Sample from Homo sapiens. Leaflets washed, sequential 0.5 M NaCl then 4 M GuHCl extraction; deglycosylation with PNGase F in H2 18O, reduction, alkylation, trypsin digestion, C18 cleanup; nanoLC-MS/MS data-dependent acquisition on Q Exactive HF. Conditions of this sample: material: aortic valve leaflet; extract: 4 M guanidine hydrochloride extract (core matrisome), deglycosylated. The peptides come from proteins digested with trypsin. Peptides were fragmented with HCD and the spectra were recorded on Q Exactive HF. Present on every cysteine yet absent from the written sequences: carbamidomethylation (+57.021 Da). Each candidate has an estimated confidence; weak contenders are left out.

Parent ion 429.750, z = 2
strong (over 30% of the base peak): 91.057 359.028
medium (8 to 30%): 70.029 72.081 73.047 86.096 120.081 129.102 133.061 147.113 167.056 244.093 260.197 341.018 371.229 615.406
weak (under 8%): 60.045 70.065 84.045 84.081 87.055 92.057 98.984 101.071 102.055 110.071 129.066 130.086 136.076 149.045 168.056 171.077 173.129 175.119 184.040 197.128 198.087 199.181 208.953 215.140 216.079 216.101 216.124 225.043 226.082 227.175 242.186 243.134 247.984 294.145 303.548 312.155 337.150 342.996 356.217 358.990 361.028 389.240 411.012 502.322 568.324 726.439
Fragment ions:
  84.045 immonium E-H2O
  84.081 immonium K-NH3
  86.096 immonium L/I
  101.071 a1
  102.055 immonium E
  129.102 y1-H2O
  130.086 y1-NH3
  147.113 y1
  216.101 a2
  226.082 b2-H2O
  242.186 y2-H2O
  244.093 b2
  260.197 y2
  356.217 internal LLE
  371.229 y3-H2O
  389.240 y3
  502.322 y4
  615.406 y5
Interpretation: QDLLELK
Confidence: moderate, 65%
Lower-ranked matches: NELLEIK (very weak, 30%)